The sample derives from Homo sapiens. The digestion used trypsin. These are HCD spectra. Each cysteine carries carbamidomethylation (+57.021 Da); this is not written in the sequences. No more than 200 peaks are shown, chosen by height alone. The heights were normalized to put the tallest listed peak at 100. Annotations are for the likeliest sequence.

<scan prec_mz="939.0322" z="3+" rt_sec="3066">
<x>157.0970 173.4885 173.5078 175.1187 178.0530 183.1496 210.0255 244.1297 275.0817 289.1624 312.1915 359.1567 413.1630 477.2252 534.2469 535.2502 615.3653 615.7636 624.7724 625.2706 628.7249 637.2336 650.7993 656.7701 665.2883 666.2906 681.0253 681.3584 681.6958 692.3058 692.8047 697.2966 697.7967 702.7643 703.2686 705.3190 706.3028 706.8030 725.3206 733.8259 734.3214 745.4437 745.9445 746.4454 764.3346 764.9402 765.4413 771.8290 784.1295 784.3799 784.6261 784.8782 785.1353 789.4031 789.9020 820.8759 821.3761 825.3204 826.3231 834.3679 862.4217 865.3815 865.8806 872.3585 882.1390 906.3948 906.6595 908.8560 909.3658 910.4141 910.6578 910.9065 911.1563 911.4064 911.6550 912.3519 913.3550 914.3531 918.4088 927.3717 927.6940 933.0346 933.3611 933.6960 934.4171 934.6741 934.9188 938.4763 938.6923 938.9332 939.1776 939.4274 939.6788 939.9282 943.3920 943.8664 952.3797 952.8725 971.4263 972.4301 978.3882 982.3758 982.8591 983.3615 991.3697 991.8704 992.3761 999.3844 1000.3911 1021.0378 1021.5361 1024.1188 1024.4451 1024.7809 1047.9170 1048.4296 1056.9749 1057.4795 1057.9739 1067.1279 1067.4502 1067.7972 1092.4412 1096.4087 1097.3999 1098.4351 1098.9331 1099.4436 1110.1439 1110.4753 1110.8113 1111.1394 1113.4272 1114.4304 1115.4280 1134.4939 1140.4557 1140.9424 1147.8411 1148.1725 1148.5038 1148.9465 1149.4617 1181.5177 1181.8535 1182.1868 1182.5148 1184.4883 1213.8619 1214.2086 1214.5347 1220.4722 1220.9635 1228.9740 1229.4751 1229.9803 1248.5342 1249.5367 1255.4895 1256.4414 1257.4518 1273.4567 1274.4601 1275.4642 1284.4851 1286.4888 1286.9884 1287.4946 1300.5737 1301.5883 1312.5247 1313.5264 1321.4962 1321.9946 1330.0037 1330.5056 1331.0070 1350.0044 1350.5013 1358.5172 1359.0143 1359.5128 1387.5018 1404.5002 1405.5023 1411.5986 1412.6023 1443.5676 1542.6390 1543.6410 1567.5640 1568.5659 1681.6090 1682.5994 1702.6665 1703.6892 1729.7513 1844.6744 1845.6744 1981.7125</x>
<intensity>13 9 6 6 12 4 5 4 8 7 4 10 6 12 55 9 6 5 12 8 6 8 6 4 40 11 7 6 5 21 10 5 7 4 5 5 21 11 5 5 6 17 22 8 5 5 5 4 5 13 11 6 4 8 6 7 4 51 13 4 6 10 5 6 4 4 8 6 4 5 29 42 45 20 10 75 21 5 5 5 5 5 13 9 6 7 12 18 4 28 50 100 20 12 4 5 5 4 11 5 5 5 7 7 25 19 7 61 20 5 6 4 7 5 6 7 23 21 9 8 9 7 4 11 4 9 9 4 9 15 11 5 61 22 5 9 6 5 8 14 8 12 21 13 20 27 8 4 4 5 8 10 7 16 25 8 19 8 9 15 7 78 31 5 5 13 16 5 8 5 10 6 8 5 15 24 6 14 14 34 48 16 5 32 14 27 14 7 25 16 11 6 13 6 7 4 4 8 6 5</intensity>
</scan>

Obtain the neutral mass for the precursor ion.
Mass (neutral) 2814.075 Da, computed as (m/z − 1.00728) × 3.

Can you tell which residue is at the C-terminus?
That is arginine (R).

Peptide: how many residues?
Residue count: 24.

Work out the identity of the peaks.
y11 at 1273.4567 | y8 at 912.3519 | y9 at 999.3844 | y10 at 1113.4272 | y5 at 534.2469 | y7 at 825.3204 | y23++ iso1 at 1359.0143 | y6 at 665.2883 | y23++ at 1358.5172 | y12 at 1404.5002 | y11 iso1 at 1274.4601 | b12 at 1411.5986 | b13 at 1542.6390 | y20++ iso1 at 1229.4751 | y16++ at 991.3697 | y22++ iso1 at 1330.5056 | y10 iso1 at 1114.4304 | b12++ at 706.3028 | y8 iso1 at 913.3550 | y9 iso1 at 1000.3911 | y16++ iso1 at 991.8704 | b11 at 1248.5342 | b13 iso1 at 1543.6410 | y21++ iso1 at 1286.9884 | y20++ at 1228.9740 | y23++ iso2 at 1359.5128 | y11-NH3 at 1256.4414 | y22++ at 1330.0037 | y23-NH3++ at 1350.0044 | y12 iso1 at 1405.5023 | y23-NH3++ iso1 at 1350.5013 | b12 iso1 at 1412.6023 | b2 at 157.0970 | y21++ at 1286.4888 | parent-NH3+++ at 933.3611 | y7 iso1 at 826.3231 | y14 at 1681.6090 | y4 at 477.2252 | b11++ at 624.7724 | y13 at 1567.5640 | b12++ iso1 at 706.8030 | b9 at 971.4263 | y10-NH3 at 1096.4087 | y6 iso1 at 666.2906 | b4 at 359.1567 | y18++ iso1 at 1098.9331 | parent-NH3+++ iso1 at 933.6960 | b10 at 1134.4939 | y18++ at 1098.4351 | y5 iso1 at 535.2502 | int. CN at 275.0817 | y15 at 1844.6744 | b11 iso1 at 1249.5367 | b11++ iso1 at 625.2706 | y22-NH3++ at 1321.4962 | y20++ iso2 at 1229.9803 | y11++ at 637.2336 | y16-NH3++ iso1 at 983.3615 | y2 at 289.1624 | y16++ iso2 at 992.3761 | y11-NH3 iso1 at 1257.4518 | y16-NH3++ at 982.8591 | b12-NH3++ at 697.7967 | b14 at 1702.6665 | y15 iso1 at 1845.6744 | y11-NH3++ at 628.7249 | y22++ iso2 at 1331.0070 | y14 iso1 at 1682.5994 | y19-NH3++ at 1140.4557 | b15++ at 908.8560 | y13 iso1 at 1568.5659 | y1 at 175.1187 | y17++ at 1047.9170 | y7++ at 413.1630 | y11 iso2 at 1275.4642 | b16++ at 952.3797 | y16 at 1981.7125 | b9 iso1 at 972.4301 | y21++ iso2 at 1287.4946 | b11-H2O++ at 615.7636 | y10 iso2 at 1115.4280 | b7-H2O at 703.2686 | b12-H2O++ at 697.2966 | b16-NH3++ at 943.8664 | y22-NH3++ iso1 at 1321.9946 | y8 iso2 at 914.3531 | parent-H2O+++ at 933.0346 | b3 at 244.1297 | b8 at 834.3679 | y18++ iso2 at 1099.4436 | b15++ iso1 at 909.3658 | b13++ at 771.8290

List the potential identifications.
VGSDCTTIHYNYMCNSSCMGGMNR
Reliability: 0.99